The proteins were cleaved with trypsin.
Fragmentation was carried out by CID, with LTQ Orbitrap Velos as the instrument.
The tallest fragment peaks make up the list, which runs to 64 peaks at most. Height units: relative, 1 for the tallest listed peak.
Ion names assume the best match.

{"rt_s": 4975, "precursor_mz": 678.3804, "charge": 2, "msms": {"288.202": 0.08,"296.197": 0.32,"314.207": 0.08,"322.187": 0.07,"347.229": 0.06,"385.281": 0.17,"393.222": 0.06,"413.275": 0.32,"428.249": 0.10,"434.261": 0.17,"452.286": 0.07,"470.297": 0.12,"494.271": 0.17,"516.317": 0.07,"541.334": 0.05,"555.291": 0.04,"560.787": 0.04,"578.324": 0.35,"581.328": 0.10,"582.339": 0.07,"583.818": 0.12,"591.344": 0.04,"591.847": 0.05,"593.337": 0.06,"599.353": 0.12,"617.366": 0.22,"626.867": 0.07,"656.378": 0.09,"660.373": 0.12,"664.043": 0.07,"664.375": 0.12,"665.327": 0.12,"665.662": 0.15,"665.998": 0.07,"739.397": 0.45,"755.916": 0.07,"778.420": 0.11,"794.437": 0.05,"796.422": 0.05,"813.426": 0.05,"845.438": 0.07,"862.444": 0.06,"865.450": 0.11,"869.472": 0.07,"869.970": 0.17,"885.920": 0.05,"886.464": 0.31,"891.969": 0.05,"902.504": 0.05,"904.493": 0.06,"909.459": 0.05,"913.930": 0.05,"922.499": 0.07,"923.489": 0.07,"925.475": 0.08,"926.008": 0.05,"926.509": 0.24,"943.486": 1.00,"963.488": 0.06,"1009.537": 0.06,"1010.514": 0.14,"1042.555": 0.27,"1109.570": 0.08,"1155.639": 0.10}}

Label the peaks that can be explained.
347.229 is y_3 +TVK | 434.261 is y_4 +S | 581.328 is y_5 +F | 739.397 is y_7 +GT | 886.464 is y_8 +F | 943.486 is y_9 +G | 1042.555 is y_10 +V | 1155.639 is y_11 +L | 578.324 is y_11^2 | 314.207 is b_3 +VTL | 413.275 is b_4 +V | 470.297 is b_5 +G | 617.366 is b_6 +F | 922.499 is b_9 +GTF | 1009.537 is b_10 +S | 925.475 is y_9-18 | 296.197 is b_3-18 | 452.286 is b_5-18 | 599.353 is b_6-18 | 656.378 is b_7-18 | 904.493 is b_9-18 | 385.281 is a_4

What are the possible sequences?
VTLVGFGTFSTVK
Probability: 99%